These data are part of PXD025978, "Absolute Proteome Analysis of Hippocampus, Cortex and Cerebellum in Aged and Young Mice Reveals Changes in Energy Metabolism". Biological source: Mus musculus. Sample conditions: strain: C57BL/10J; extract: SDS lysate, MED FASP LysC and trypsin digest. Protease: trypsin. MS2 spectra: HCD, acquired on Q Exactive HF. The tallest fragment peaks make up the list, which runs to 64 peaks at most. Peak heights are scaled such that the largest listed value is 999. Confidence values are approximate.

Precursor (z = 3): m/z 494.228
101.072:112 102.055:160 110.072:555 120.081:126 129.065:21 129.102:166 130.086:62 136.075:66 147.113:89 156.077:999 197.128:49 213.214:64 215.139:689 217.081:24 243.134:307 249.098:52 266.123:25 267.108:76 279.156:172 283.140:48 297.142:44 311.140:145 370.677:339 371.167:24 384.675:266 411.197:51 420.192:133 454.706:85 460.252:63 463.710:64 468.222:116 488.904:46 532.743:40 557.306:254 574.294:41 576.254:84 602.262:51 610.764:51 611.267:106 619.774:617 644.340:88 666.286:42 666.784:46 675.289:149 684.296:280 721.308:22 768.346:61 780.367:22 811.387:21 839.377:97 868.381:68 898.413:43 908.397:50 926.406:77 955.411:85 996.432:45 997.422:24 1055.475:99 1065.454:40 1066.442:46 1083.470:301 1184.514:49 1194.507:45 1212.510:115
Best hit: LESSESRSSFSQH (99%)
Modified residues: none
Molecular formula: C60H93N19O25
Calculated mass: 1479.6590 Da
Share of listed intensity explained: 53%
Cleavages seen: 7 of 12
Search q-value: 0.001
Species: Mus musculus
Residues the ladder does not order: S6-F10, S11-Q12
Annotation: y1+ (156.077), a2+ (215.139), y11++ (619.774), imm(H) (110.072), b2+ (243.134), y12++ (684.296), imm(E) (102.055), y12-H2O++ (675.289), imm(F) (120.081), y8++ (468.222), imm(Q) (101.072), y10++ (576.254), y2-NH3+ (267.108), y11-H2O++ (610.764), y9++ (532.743), y2-H2O+ (266.123), int(ES) (217.081), y3+ (371.167)